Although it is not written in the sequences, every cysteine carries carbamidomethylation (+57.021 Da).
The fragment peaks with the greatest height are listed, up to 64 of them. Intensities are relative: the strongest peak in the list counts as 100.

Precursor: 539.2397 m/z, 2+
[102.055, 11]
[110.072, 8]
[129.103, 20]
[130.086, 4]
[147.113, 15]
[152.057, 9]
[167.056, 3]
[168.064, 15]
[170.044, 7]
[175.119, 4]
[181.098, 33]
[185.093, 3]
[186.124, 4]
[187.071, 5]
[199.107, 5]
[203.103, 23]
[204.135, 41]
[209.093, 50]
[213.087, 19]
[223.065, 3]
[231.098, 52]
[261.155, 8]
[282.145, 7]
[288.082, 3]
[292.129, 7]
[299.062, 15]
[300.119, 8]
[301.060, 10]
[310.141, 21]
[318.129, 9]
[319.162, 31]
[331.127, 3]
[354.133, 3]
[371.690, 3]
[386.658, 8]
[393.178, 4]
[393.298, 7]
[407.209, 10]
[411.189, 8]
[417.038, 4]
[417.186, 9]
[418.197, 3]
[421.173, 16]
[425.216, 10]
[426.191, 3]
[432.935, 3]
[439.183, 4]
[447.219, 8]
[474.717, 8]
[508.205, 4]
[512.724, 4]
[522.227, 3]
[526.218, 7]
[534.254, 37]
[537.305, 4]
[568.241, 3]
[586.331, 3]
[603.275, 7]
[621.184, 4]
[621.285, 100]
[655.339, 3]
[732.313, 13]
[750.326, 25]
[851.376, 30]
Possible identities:
- EPTESSQN(deam)GK (99%)
PTMs: deamidation on N8
Monoisotopic mass: 1076.4622 Da
Precursor mass error: +2.5 ppm
Intensity explained: 70%
Observed mass: 1076.465 Da
Assigned peaks:
- 102.055: a1
- 129.103: y1-H2O
- 130.086: y1-NH3
- 147.113: y1
- 186.124: y2-H2O
- 199.107: a2
- 203.103: internal TE-CO
- 204.135: y2
- 209.093: b2-H2O
- 213.087: internal TE-H2O
- 231.098: internal TE
- 300.119: internal TES-H2O
- 310.141: b3-H2O
- 318.129: internal TES
- 319.162: y3
- 331.127: internal SQN(deam)
- 417.186: y8-H2O²⁺
- 426.191: y8²⁺
- 439.183: b4-H2O
- 447.219: y4
- 474.717: y9²⁺
- 526.218: b5-H2O
- 534.254: y5
- 603.275: y6-H2O
- 621.285: y6
- 732.313: y7-H2O
- 750.326: y7
- 851.376: y8

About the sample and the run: The sample was sourced from Homo sapiens. Sample conditions: extract: multidrug inhibitor bead kinase enrichment; method: 2 m monolithic silica-C18 column, Q Exactive. Ion dissociation was performed by HCD.